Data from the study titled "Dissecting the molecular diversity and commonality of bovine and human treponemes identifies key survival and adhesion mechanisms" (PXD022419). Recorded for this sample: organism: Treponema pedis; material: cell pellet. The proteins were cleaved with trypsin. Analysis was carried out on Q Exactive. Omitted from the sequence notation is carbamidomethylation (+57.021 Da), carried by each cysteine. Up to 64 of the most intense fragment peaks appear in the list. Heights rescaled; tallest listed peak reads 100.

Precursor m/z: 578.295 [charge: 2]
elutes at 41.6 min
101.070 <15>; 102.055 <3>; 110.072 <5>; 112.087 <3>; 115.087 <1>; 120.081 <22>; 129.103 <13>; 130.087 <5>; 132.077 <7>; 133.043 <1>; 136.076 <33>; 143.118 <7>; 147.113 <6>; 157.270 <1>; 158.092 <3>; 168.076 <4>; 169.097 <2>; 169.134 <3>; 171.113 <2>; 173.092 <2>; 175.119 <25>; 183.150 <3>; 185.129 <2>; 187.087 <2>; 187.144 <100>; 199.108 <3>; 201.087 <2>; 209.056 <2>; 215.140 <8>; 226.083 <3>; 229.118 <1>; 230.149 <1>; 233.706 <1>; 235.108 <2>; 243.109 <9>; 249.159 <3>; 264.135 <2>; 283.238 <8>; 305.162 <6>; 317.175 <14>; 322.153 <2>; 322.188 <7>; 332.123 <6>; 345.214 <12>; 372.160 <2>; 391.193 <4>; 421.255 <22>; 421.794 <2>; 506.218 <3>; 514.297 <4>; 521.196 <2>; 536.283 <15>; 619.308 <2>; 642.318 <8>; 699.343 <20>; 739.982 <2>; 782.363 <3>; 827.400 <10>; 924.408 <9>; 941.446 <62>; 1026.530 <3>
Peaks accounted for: 187.14 a2, 941.45 y7, 136.08 imm. Y, 175.12 y1, 421.26 y3, 120.08 imm. F, 699.34 y5, 101.07 imm. Q, 536.28 y4, 827.40 y6, 243.11 int. NQ, 215.14 b2, 322.19 y2, 305.16 y2-NH3, 158.09 y1-NH3, 112.09 imm. R-NH3, 521.20 int. NQYD
Sequence: TINQYDVFR (99%)
Elemental formula: C52H78N14O16; Bond coverage: 7 of 8; Protein: Methyl-accepting chemotaxis protein (TPE_0137, S5ZXA3); Position in protein: 81-89; Observed mass: 1154.575 Da; Order taken from the database: T1-I2